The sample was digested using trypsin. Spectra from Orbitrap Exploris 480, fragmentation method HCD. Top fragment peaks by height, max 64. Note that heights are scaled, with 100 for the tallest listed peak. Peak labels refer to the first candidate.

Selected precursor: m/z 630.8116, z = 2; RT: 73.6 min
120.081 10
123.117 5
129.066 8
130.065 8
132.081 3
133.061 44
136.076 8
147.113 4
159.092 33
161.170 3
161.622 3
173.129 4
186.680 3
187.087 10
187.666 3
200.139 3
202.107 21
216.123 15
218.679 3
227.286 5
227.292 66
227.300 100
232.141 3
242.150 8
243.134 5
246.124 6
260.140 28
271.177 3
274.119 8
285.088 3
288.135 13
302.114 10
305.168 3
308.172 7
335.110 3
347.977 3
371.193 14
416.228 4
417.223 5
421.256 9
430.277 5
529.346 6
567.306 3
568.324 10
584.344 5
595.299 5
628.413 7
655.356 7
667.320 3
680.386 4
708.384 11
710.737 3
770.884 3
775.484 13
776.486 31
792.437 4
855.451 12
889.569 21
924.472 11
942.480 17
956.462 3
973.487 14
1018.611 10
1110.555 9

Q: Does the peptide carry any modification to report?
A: No reportable modification.

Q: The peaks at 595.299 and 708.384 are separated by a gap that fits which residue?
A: Measured gap 113.085 versus residue mass 113.084: a match to leucine or isoleucine (L/I).

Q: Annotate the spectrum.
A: 133.061 -> y1; 973.487 -> y8; 288.135 -> b2; 595.299 -> b5; 708.384 -> b6; 855.451 -> b7; 942.480 -> b8; 302.114 -> y2-NH3; 956.462 -> y8-NH3; 924.472 -> b8-H2O; 1110.555 -> b9-H2O; 260.140 -> a2; 567.306 -> a5; 680.386 -> a6; 308.172 -> int(GLH); 421.256 -> int(GLHL); 120.081 -> imm. F; 159.092 -> imm. W

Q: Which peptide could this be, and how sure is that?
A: TWGLHLFSWN
Confidence: 99%

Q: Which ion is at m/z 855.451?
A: Peak m/z 855.451 -> b7: the first 7 residues (TWGLHLF), charge 1+.

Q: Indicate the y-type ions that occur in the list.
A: y1 and y8.

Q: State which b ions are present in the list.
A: b2, b5, b6, b7 and b8.

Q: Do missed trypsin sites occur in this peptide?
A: No missed sites.